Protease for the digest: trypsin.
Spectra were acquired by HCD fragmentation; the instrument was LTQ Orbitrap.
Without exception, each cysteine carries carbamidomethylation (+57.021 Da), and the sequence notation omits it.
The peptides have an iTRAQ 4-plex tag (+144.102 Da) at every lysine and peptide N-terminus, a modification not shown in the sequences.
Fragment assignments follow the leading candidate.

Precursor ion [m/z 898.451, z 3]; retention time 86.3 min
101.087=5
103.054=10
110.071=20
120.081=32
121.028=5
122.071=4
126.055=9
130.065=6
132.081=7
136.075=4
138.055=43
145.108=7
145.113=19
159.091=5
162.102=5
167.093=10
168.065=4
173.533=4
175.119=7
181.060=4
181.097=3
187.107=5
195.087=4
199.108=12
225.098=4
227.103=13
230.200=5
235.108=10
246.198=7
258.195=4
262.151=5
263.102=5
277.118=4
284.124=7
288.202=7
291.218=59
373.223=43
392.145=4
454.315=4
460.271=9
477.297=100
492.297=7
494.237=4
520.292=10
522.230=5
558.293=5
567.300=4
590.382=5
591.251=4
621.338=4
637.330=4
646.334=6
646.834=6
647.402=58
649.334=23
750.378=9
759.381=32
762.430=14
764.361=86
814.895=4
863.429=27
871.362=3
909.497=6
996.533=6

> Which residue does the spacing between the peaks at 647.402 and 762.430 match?
That is a gap of 115.028, so it matches aspartate (D) (residue mass 115.027).

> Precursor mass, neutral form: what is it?
It comes to 2692.331 Da, via (m/z − 1.00728) × 3.

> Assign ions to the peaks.
- y1, 291.218
- y2, 477.297
- y3, 590.382
- y4, 647.402
- y5, 762.430
- y6, 909.497
- y7, 996.533
- y8++, 567.300
- y10++, 646.334
- y12++, 759.381
- b1, 258.195
- b2, 373.223
- b3, 520.292
- b4, 649.334
- b5, 764.361
- b6, 863.429
- y2-NH3, 460.271
- y8-H2O++, 558.293
- y10-H2O++, 637.330
- y12-H2O++, 750.378
- y13-H2O++, 814.895
- a1, 230.200
- a3, 492.297
- a4, 621.338
- int. EP-CO, 199.108
- int. HS, 225.098
- int. EP, 227.103
- int. SF, 235.108
- int. DF, 263.102
- int. FE, 277.118
- int. PEG, 284.124
- int. DFE, 392.145
- int. PEGTH, 522.230
- imm H, 110.071
- imm F, 120.081
- imm W, 159.091
- y10++ isotope, 646.834

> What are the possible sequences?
{"IDFEDVIAEPEGTHSFDGIWK": 0.99}

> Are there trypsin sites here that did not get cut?
Missed cleavages: none.

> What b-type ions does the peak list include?
b1, b2, b3, b4, b5 and b6.

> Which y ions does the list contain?
y1, y2, y3, y4, y5, y6, y7, y8, y10 and y12.

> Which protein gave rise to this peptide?
Caveolin-1 (CAV1, Q03135), residues 66 to 86.